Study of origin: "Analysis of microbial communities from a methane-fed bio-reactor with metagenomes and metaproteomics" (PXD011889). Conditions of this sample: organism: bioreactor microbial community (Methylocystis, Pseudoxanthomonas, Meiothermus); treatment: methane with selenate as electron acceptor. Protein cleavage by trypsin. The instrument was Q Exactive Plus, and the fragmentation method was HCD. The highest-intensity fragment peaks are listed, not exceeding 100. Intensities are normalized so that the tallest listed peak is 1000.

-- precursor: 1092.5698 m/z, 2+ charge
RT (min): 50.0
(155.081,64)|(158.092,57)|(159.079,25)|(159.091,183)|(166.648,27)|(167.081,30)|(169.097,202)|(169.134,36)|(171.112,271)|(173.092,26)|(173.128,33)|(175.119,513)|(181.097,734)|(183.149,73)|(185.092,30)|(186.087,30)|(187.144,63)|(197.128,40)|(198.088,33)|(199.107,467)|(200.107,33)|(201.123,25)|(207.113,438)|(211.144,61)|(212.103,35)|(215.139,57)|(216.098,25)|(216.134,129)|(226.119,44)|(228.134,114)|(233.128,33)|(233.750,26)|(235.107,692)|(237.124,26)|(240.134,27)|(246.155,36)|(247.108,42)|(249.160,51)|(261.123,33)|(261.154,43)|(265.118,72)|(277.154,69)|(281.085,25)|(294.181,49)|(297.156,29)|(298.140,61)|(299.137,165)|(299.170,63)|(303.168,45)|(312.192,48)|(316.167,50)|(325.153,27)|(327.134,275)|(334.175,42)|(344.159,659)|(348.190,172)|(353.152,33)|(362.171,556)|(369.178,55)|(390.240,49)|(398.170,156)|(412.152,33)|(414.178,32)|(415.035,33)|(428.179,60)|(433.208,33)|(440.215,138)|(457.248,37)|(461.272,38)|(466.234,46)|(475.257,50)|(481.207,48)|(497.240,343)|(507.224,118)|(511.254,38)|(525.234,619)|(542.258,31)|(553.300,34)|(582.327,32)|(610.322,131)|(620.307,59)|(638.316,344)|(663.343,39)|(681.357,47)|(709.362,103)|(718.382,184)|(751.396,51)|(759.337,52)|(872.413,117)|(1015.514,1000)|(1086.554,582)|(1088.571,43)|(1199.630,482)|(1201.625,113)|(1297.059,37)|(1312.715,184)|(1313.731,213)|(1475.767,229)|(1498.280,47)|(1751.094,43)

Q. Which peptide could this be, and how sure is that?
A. YALPTYYIIAPAEASSNLAR
P(correct): 99%
Alternative assignments: none

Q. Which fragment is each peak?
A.
m/z 158.09: y_1-NH3
m/z 175.12: y_1
m/z 207.11: a_2
m/z 235.11: b_2
m/z 240.13: int. APA
m/z 246.16: y_2
m/z 294.18: int. LPT-H2O
m/z 298.14: int. PAE
m/z 299.17: int. NLA
m/z 312.19: int. LPT
m/z 344.16: int. PTY-H2O
m/z 348.19: b_3
m/z 362.17: int. PTY
m/z 369.18: int. APAE
m/z 390.24: int. YII
m/z 428.18: int. TYY
m/z 440.22: int. YYI
m/z 461.27: int. YIIA
m/z 475.26: int. LPTY
m/z 525.23: int. PTYY
m/z 553.30: int. YYII
m/z 638.32: int. PTYYI
m/z 718.38: y_7
m/z 751.40: int. PTYYII
m/z 872.41: b_7
m/z 1015.51: y_10
m/z 1086.55: y_11
m/z 1199.63: y_12
m/z 1312.72: y_13
m/z 1475.77: y_14

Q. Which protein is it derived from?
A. Glutamyl-tRNA(Gln) amidotransferase subunit A (gatA, A0A9W6LSH8, Methylocystis echinoides), residues 309 to 328; it is shared, with other genes numbering 1.